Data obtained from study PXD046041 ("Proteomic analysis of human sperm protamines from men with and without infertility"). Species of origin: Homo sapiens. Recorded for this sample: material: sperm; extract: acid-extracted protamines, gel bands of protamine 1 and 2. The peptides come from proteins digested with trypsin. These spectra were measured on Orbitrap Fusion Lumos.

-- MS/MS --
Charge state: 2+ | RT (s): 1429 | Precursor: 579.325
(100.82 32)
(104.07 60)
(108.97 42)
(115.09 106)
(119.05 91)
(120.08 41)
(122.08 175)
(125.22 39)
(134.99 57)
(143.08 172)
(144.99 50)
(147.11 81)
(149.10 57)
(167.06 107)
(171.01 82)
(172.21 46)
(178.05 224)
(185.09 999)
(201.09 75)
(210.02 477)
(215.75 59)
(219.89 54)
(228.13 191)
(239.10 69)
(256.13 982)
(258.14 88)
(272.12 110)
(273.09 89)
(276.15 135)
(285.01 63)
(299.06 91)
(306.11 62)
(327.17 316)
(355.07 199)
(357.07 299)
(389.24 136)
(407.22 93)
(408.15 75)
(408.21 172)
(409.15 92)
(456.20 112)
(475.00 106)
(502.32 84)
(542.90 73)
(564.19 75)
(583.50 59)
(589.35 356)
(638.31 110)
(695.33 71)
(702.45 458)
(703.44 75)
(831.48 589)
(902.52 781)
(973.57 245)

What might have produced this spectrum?
(ac)-AAAAELSLLEK (firm)

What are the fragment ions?
147.11: y_1
276.15: y_2
389.24: y_3
502.32: y_4
589.35: y_5
702.45: y_6
831.48: y_7
902.52: y_8
185.09: b_2
256.13: b_3
327.17: b_4
456.20: b_5
258.14: y_2-H2O
638.31: b_7-H2O
228.13: a_3
115.09: internal AA-CO
143.08: internal AA
201.09: internal AE
272.12: internal AAE

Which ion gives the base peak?
Ion: b_2. m/z: 185.09. Corresponds to the first 2 residues (AA), charge 1+.

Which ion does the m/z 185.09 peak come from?
It is b_2 at m/z 185.09: the first 2 residues (AA), charge 1+.

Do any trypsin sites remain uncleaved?
No missed sites.

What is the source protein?
Eukaryotic translation elongation factor 1 epsilon-1 (EEF1E1, O43324), residues 2 to 12.